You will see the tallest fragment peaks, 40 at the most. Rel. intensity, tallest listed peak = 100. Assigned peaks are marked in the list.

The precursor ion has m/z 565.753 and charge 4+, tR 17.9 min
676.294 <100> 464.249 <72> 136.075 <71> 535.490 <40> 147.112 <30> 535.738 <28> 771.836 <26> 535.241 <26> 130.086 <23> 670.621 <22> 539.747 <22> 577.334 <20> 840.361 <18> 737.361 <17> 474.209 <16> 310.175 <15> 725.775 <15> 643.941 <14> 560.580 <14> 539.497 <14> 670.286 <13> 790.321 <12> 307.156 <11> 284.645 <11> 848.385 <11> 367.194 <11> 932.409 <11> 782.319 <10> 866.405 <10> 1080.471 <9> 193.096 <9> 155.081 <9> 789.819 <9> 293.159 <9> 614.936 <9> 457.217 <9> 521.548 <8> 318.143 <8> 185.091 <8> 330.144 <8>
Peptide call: no reliable match
Precursor neutral mass: 2258.983 Da

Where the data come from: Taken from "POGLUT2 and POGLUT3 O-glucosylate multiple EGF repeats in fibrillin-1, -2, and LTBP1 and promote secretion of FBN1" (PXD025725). Sample from Homo sapiens. Conditions of this sample: strain: HEK293T; material: recombinant protein purified from conditioned medium; genotype: wild type; protein: LTBP1. The digest was prepared with trypsin. The spectra come from Q Exactive, and fragmentation was by HCD.